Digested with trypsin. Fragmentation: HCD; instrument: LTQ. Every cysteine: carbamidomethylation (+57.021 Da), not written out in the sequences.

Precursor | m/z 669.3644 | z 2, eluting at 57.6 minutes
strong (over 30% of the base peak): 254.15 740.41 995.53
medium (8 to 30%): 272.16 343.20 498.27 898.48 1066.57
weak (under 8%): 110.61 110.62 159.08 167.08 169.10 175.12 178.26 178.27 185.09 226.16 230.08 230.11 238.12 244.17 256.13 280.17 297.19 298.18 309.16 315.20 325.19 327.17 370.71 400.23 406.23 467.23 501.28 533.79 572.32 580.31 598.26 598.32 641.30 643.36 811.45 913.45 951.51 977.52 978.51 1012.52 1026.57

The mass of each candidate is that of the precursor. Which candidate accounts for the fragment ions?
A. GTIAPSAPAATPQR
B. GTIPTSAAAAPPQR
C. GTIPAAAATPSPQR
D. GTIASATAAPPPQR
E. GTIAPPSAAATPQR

A fits best. Series b and y, matched ions: 18 for A, 6 for B, 7 for C, 9 for D and 13 for E.

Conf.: very strong
Assignments: 159.08 = b_2, 167.08 = int(PS-H2O), 169.10 = int(AP), 175.12 = y_1, 185.09 = int(PS), 238.12 = int(APS-H2O), 244.17 = a_3, 254.15 = b_3-H2O, 256.13 = int(APS), 272.16 = b_3, 309.16 = int(TPQ-H2O), 315.20 = a_4, 325.19 = b_4-H2O, 327.17 = int(TPQ), 343.20 = b_4, 370.71 = y_7^2, 400.23 = y_3, 406.23 = y_8^2, 498.27 = y_10^2, 501.28 = y_4, 533.79 = y_11^2, 572.32 = y_5, 580.31 = b_7-H2O, 598.32 = b_7, 643.36 = y_6, 740.41 = y_7, 811.45 = y_8, 898.48 = y_9, 977.52 = y_10-H2O, 978.51 = y_10-NH3, 995.53 = y_10, 1066.57 = y_11